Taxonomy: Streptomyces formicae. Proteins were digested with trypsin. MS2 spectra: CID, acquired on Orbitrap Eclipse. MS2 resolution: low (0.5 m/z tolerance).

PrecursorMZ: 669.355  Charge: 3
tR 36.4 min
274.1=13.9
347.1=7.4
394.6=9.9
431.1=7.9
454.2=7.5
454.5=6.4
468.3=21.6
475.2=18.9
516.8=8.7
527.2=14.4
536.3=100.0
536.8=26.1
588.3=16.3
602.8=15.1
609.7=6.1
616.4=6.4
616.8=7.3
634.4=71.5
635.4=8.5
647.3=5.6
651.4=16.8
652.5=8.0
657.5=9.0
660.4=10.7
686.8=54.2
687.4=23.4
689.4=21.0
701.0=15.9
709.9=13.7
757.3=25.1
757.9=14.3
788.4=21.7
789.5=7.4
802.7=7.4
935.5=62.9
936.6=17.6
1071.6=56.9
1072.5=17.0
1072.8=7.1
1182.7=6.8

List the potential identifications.
[+304.2071]-EVTPGFPDGLTIQDGR, 0.99

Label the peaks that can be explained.
536.3 -> y(10)(2+), 634.4 -> b(3), 935.5 -> b(6), 1071.6 -> y(10), 686.8 -> y(13)(2+), 757.3 -> b(12)-18(2+), 788.4 -> b(5), 468.3 -> b(6)(2+), 689.4 -> y(6), 475.2 -> y(4), 936.6 -> b(6)+i, 1072.5 -> y(10)+i, 588.3 -> y(5), 701.0 -> b(11)-18(2+), 602.8 -> b(9)(2+), 709.9 -> b(11)(2+), 516.8 -> b(7)(2+), 635.4 -> b(3)+i, 347.1 -> y(3), 789.5 -> b(5)+i, 616.4 -> b(3)-18, 609.7 -> y(11)(2+)

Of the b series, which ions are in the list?
b3, b5, b6, b7, b9 and b11.